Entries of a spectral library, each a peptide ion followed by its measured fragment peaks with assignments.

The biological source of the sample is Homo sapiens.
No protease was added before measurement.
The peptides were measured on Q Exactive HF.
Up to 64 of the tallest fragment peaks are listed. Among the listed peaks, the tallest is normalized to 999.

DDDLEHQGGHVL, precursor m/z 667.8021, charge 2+
110.07	555	immonium H
120.08	89	?
126.06	45	?
129.10	198	?
138.05	43	?
147.08	47	?
185.06	39	?
203.06	50	a2
216.13	33	?
231.06	148	b2
231.17	134	y2
237.14	40	int. HV
252.11	51	int. GGH
266.13	35	int. HQ
274.09	78	?
328.08	32	b3-H2O
346.09	433	b3
351.18	47	int. GGHV
359.03	45	?
363.15	35	b6^2
368.23	43	y3
374.20	58	y7^2
380.18	85	?
423.70	64	?
429.71	31	y8-H2O^2
431.17	49	?
437.69	51	?
459.17	62	b4
473.19	56	int. DDLE
481.21	36	?
482.27	81	y5
489.23	40	?
495.24	59	?
517.22	58	?
529.72	79	?
530.21	127	?
538.72	999	?
543.71	71	b10-H2O^2
552.72	832	b10^2
588.26	190	?
592.32	51	?
593.31	77	y6-NH3
602.26	98	b11^2
610.32	80	?
611.26	64	?
616.29	48	?
630.31	32	?
646.27	44	?
658.80	65	p-H2O^2
697.28	31	a6
725.27	94	b6
742.30	36	?
745.34	39	?
747.39	178	y7
853.34	80	b7
858.41	46	?
874.40	40	?
876.43	89	y8
877.42	31	?
910.34	33	?
967.38	236	b9
1076.43	81	?
1104.44	195	b10
1105.42	56	?
Reliability: 99%

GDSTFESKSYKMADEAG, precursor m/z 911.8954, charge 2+
126.05	274	?
129.10	999	?
136.08	130	immonium Y
138.06	249	?
144.07	185	?
159.08	218	?
171.11	136	?
177.09	142	?
186.08	283	?
204.09	228	?
216.10	143	?
216.14	134	?
226.12	160	?
245.08	155	?
274.09	177	?
276.17	158	?
286.14	163	?
316.11	168	?
343.13	258	b4-H2O
363.20	184	?
571.26	189	?
588.31	397	?
630.32	261	?
743.40	175	?
744.37	138	?
774.34	221	b14^2
782.34	146	y14^2
784.37	202	?
796.36	179	?
802.39	244	?
844.34	148	?
852.41	131	?
853.37	171	?
859.31	143	?
866.35	130	y8-H2O
868.33	244	?
871.44	157	?
875.35	135	?
878.42	194	?
879.40	145	?
881.36	311	?
890.36	321	?
894.38	167	?
902.43	256	?
902.91	346	?
903.38	272	p-NH3^2
939.40	143	b9
967.02	256	?
967.48	152	?
971.40	207	y9
1040.46	146	?
1074.01	315	?
1102.46	135	b10
1109.55	128	?
1158.56	371	?
1159.54	131	?
1186.56	373	y11
1198.55	137	?
1230.57	172	b11
1315.58	143	y12
1316.55	137	?
1343.64	138	?
1576.78	178	?
1785.78	267	?
Reliability: 99%

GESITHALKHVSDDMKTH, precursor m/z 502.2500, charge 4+
141.07	431	?
148.06	102	?
156.08	431	y1
159.08	496	a2
173.13	999	?
187.07	310	b2
201.12	253	?
209.10	77	?
213.09	94	?
215.14	104	?
226.12	166	?
231.10	80	?
233.17	115	?
237.13	71	?
239.11	201	y2-H2O
240.13	75	?
257.12	189	y2
258.63	189	y4^2
299.06	175	?
311.64	68	?
385.22	125	y3
415.04	89	?
435.76	75	?
480.30	70	?
488.30	78	?
494.29	70	?
499.06	112	?
499.26	159	?
499.46	79	?
506.92	126	y13^3
510.27	71	?
514.31	86	?
516.26	85	y4
535.24	120	y9^2
540.60	179	y14^3
569.00	66	?
569.32	115	?
585.24	142	?
597.99	74	?
598.67	70	?
601.63	67	?
603.66	255	?
604.01	73	?
607.31	254	y16^3
608.00	74	?
612.35	123	?
617.34	76	?
627.39	343	?
631.29	66	y5
670.38	91	?
676.41	67	?
682.34	72	y12-H2O^2
691.35	152	y12^2
707.37	72	?
717.40	119	?
740.48	191	?
746.32	88	y6
759.88	86	y13^2
766.40	67	?
774.92	230	?
810.40	115	y14^2
833.34	295	y7
932.41	96	y8
1069.48	82	y9
Reliability: 99%